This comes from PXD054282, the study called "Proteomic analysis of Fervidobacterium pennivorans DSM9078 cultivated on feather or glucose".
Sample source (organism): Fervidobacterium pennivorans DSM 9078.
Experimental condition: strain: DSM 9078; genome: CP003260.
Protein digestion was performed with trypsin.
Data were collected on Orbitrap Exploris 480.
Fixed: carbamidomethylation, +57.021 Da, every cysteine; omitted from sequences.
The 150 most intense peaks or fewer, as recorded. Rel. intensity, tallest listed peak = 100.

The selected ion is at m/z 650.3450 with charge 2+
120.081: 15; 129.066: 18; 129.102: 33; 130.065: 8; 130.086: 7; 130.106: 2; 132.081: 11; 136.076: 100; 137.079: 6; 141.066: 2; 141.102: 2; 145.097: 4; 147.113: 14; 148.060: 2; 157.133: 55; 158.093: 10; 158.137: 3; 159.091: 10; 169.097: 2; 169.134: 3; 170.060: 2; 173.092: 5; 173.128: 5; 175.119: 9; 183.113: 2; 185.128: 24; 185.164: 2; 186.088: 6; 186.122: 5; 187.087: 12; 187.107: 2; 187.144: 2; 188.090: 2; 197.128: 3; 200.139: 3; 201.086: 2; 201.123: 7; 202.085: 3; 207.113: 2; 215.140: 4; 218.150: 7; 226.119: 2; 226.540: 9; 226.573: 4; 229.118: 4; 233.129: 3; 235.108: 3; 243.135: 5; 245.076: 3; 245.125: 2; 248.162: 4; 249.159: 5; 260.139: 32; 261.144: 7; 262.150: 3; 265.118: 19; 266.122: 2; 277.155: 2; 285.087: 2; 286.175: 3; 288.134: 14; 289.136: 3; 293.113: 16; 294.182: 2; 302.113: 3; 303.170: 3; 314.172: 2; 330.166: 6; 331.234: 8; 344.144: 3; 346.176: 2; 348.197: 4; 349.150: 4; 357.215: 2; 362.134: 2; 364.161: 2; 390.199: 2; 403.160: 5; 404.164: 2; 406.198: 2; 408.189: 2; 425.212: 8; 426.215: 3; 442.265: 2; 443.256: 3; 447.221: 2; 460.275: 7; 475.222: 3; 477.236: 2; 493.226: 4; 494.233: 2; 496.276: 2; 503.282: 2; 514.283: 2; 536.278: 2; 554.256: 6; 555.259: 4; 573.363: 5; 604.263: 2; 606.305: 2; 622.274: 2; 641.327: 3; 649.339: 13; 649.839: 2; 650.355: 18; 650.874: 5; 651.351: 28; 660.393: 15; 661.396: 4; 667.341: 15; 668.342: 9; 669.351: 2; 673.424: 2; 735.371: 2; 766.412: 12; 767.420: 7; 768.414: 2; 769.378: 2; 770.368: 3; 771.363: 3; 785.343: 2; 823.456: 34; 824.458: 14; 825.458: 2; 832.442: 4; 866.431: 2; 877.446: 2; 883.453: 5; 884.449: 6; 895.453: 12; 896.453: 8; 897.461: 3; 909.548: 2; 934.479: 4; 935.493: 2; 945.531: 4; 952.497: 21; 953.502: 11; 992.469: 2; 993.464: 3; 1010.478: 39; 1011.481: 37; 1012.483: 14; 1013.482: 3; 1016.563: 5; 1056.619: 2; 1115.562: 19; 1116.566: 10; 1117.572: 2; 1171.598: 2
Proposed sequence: ALYEYSLELAK (prob. 0.99)
Modified residues: none | Error: -0.3 ppm | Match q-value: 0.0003 | Protein match: DUF4127 family protein (Ferpe_1020, H9UC86) | Location: 156-166 | Species: Fervidobacterium pennivorans | Neutral mass: 1298.675 Da
Assigned peaks: y1-H2O 129.10 | y1-NH3 130.09 | y1-H2O isotope 130.11 | imm(Y) 136.08 | imm(Y) isotope 137.08 | y1 147.11 | a2 157.13 | a2 isotope 158.14 | b2 185.13 | y2-H2O 200.14 | y2-NH3 201.12 | y2 218.15 | int ELA 314.17 | int SLE 330.17 | y3 331.23 | int LYE 406.20 | y4-H2O 442.27 | y4 460.28 | b4 477.24 | int EYSL 493.23 | int EYSL isotope 494.23 | y5 573.36 | y6 660.39 | y6 isotope 661.40 | y7 823.46 | y7 isotope 824.46 | y7 2nd isotope 825.46 | y8-H2O 934.48 | y8 952.50 | y8 isotope 953.50 | y9 1115.56 | y9 isotope 1116.57 | y9 2nd isotope 1117.57
Looks chimeric with: TWDEVLEYSR (2+), giving y1 175.12 | y2 262.15 | b2 288.13 | b3 403.16 | y3 425.21 | y4 554.26 | y5 667.34 | y6 766.41 | y7 895.45 | y8 1010.48